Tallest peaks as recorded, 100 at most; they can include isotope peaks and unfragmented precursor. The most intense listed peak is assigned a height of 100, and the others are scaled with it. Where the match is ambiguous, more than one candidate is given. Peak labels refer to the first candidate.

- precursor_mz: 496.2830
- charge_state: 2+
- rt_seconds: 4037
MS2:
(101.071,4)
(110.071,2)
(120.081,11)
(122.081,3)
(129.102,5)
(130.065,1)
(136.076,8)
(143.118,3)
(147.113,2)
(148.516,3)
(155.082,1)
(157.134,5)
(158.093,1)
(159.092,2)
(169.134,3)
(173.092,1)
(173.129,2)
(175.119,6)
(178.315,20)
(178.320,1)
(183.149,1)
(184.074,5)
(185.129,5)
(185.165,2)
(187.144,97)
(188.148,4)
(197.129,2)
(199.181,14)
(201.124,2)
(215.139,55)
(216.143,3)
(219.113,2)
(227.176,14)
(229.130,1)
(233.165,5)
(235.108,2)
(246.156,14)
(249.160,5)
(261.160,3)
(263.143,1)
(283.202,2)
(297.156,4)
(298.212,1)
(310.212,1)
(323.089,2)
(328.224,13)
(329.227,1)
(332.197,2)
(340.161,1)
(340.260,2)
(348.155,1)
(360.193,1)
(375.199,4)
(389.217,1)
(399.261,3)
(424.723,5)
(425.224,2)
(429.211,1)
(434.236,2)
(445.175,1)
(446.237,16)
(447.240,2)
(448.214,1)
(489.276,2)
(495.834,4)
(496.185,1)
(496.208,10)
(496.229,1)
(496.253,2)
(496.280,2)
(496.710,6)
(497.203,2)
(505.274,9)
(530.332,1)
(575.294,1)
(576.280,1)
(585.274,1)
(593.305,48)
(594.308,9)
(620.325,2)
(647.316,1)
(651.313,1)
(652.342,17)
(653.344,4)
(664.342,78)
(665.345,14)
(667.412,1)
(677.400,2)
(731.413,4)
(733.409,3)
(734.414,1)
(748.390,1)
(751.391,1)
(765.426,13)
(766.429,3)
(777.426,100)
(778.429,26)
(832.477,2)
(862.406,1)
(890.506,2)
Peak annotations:
* 175.119 = y(1)
* 246.156 = y(2)
* 375.199 = y(3)
* 446.237 = y(4)
* 593.305 = y(5)
* 297.156 = y(5)++
* 664.342 = y(6)
* 777.426 = y(7)
* 389.217 = y(7)++
* 890.506 = y(8)
* 215.139 = b(2)
* 328.224 = b(3)
* 399.261 = b(4)
* 158.093 = y(1)-NH3
* 229.130 = y(2)-NH3
* 429.211 = y(4)-NH3
* 575.294 = y(5)-H2O
* 576.280 = y(5)-NH3
* 647.316 = y(6)-NH3
* 197.129 = b(2)-H2O
* 310.212 = b(3)-H2O
* 187.144 = a(2)
* 496.280 = parent++
* 157.134 = internal-LA-CO
* 185.129 = internal-LA
* 199.181 = internal-LL-CO
* 219.113 = internal-AF
* 227.176 = internal-LL
* 298.212 = internal-LLA
* 332.197 = internal-LAF
* 348.155 = internal-FAE
* 120.081 = immonium F
* 188.148 = a(2) 13C
* 216.143 = b(2) 13C
* 329.227 = b(3) 13C
* 447.240 = y(4) 13C
* 594.308 = y(5) 13C
* 665.345 = y(6) 13C
* 778.429 = y(7) 13C
Peptide candidates:
* TLLAFAEAR (high)
Mods: none
Elemental formula: C45H74N12O13
Monoisotopic mass: 990.5498 Da
Bonds covered: 8 of 8
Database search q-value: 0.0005
Organism: Homo sapiens
Precursor neutral mass: 990.551 Da
Order not fixed by the main ion series: none

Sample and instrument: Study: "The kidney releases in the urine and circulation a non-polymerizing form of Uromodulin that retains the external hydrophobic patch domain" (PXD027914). The sample was sourced from Homo sapiens. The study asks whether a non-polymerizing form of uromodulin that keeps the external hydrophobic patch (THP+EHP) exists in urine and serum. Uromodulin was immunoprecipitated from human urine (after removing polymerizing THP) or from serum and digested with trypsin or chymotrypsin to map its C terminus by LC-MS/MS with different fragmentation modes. Experimental condition: method: Orbitrap Fusion Lumos, trypsin digest, EThcD. The digestion used trypsin. Precursor fragmentation: HCD.